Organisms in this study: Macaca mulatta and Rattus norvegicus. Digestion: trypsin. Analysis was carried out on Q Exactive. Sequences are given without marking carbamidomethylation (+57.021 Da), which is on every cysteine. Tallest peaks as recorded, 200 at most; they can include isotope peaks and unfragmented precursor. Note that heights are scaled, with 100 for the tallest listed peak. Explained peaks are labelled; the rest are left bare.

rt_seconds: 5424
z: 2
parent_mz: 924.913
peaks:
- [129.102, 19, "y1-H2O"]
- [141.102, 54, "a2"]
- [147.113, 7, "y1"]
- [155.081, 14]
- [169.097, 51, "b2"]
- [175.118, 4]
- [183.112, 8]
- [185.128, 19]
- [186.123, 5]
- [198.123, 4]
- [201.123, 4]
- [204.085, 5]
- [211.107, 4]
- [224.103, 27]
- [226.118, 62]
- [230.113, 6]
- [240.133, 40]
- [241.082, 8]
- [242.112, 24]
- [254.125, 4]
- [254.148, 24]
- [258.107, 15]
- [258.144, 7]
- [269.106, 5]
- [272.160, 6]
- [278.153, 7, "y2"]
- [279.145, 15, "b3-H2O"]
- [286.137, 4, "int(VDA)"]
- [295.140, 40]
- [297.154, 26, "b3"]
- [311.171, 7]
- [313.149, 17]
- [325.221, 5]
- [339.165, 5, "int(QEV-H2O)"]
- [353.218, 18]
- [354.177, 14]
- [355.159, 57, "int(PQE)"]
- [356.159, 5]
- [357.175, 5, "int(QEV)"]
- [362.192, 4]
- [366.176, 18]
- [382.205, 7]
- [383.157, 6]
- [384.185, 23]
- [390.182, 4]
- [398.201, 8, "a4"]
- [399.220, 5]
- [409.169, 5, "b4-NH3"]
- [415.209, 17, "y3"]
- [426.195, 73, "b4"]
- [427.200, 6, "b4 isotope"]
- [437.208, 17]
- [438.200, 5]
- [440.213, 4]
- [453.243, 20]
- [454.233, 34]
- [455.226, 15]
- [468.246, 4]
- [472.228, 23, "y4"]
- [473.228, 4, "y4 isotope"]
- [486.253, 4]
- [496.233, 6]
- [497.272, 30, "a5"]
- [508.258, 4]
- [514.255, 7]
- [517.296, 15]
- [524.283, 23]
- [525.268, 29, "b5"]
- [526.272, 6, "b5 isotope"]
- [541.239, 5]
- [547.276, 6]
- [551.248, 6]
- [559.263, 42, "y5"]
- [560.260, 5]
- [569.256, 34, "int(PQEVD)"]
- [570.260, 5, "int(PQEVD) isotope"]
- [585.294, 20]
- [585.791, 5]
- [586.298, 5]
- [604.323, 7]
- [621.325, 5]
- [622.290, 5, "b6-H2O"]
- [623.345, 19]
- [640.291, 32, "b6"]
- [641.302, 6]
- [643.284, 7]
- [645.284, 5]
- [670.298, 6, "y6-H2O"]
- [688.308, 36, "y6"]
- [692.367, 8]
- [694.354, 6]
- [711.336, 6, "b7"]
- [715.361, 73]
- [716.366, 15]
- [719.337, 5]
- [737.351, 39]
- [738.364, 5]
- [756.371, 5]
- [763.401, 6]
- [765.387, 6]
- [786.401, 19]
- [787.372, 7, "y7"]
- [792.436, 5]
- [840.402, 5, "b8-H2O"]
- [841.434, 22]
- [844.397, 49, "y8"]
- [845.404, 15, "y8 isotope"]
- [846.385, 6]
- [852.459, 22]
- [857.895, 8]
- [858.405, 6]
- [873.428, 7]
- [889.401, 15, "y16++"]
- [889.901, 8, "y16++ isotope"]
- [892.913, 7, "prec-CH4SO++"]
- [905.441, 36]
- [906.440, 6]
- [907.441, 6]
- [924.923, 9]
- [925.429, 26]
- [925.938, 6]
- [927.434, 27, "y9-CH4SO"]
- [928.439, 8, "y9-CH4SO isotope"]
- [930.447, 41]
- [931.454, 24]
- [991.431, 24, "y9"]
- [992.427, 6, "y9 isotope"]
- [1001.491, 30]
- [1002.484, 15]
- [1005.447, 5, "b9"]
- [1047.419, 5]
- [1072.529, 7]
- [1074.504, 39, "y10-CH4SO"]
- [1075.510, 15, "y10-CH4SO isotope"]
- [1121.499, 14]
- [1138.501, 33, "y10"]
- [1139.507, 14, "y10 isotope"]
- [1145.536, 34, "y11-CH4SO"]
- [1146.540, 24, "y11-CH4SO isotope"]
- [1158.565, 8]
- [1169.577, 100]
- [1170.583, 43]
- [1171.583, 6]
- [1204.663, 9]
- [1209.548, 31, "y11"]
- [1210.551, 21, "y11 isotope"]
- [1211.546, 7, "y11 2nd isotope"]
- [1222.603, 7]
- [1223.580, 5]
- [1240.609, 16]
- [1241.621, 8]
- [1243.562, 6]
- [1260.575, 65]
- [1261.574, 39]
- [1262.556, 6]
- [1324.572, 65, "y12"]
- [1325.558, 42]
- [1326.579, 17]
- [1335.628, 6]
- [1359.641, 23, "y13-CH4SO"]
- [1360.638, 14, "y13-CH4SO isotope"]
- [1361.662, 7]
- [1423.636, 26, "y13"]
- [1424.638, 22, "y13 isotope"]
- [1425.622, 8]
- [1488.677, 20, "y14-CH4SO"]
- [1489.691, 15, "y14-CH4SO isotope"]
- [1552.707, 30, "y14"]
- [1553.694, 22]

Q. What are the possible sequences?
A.
- APQEVDAFM(ox)GVESGHMK	99%
Apparently also in the isolation window: LASVPAGGAVAVSAAPGSAAPAAGSAPAAAEEK (3+), giving 185.13: b2 | 272.16: b3 | 547.28: y5 | 715.36: y7 | 786.40: y8 | 873.43: y9 | 930.45: y10 | 1001.49: y11 | 1072.53: y12 | 1169.58: y13 | 1240.61: y14